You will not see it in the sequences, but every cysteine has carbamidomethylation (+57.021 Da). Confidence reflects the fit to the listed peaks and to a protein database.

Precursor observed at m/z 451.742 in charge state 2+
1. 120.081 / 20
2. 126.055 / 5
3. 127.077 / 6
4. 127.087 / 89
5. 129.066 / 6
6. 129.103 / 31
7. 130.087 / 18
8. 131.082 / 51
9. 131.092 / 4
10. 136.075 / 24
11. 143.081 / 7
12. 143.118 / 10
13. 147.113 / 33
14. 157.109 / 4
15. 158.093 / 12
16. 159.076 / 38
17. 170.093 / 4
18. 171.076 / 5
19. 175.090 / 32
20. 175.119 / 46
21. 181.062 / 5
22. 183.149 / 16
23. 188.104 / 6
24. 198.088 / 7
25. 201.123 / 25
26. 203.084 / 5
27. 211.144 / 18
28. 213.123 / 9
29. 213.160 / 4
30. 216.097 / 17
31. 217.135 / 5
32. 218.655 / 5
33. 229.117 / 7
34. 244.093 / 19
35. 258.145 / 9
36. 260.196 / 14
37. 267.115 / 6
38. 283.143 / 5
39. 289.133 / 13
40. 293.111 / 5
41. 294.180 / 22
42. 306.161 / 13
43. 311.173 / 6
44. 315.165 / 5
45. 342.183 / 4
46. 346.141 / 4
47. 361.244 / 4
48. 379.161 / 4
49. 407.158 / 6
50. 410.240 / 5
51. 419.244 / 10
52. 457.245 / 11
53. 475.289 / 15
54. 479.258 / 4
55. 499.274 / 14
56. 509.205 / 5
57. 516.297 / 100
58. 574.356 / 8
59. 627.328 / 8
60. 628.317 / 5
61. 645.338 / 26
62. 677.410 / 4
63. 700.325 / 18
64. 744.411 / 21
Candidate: SAVEPLMR
Estimated confidence: very high
PTMs: none; Chemical formula: C38H67N11O12S; Share of listed intensity explained: 38%; Backbone bonds with an ion: 6 of 7; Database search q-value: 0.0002; From protein: Protease IV (Signal peptide peptidase) (sppA, B4EXT2); Location: 209-216; Protein's organism: Proteus mirabilis; Measured neutral mass: 901.469 Da; Residues whose order the peaks leave open: S1-A2
Annotation:
1. 120.081 / 20 n/a
2. 126.055 / 5 n/a
3. 127.077 / 6 n/a
4. 127.087 / 89 n/a
5. 129.066 / 6 n/a
6. 129.103 / 31 n/a
7. 130.087 / 18 n/a
8. 131.082 / 51 a2
9. 131.092 / 4 n/a
10. 136.075 / 24 n/a
11. 143.081 / 7 n/a
12. 143.118 / 10 n/a
13. 147.113 / 33 n/a
14. 157.109 / 4 y1-H2O
15. 158.093 / 12 y1-NH3
16. 159.076 / 38 b2
17. 170.093 / 4 n/a
18. 171.076 / 5 n/a
19. 175.090 / 32 n/a
20. 175.119 / 46 y1
21. 181.062 / 5 n/a
22. 183.149 / 16 n/a
23. 188.104 / 6 n/a
24. 198.088 / 7 n/a
25. 201.123 / 25 n/a
26. 203.084 / 5 n/a
27. 211.144 / 18 n/a
28. 213.123 / 9 n/a
29. 213.160 / 4 n/a
30. 216.097 / 17 n/a
31. 217.135 / 5 n/a
32. 218.655 / 5 n/a
33. 229.117 / 7 n/a
34. 244.093 / 19 n/a
35. 258.145 / 9 b3
36. 260.196 / 14 n/a
37. 267.115 / 6 n/a
38. 283.143 / 5 n/a
39. 289.133 / 13 y2-NH3
40. 293.111 / 5 n/a
41. 294.180 / 22 n/a
42. 306.161 / 13 y2
43. 311.173 / 6 n/a
44. 315.165 / 5 n/a
45. 342.183 / 4 int. PLM
46. 346.141 / 4 n/a
47. 361.244 / 4 n/a
48. 379.161 / 4 n/a
49. 407.158 / 6 n/a
50. 410.240 / 5 n/a
51. 419.244 / 10 y3
52. 457.245 / 11 n/a
53. 475.289 / 15 n/a
54. 479.258 / 4 n/a
55. 499.274 / 14 y4-NH3
56. 509.205 / 5 n/a
57. 516.297 / 100 y4
58. 574.356 / 8 n/a
59. 627.328 / 8 y5-H2O
60. 628.317 / 5 y5-NH3
61. 645.338 / 26 y5
62. 677.410 / 4 n/a
63. 700.325 / 18 n/a
64. 744.411 / 21 y6

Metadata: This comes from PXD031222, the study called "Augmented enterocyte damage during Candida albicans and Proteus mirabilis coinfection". Organisms in this study: Candida albicans and Proteus mirabilis HI4320. Recorded for this sample: strain: HI4320; medium: KBM cell culture medium; treatment: none (unconditioned medium); time: 5 h. The proteins were cleaved with trypsin. Instrument used: Q Exactive HF.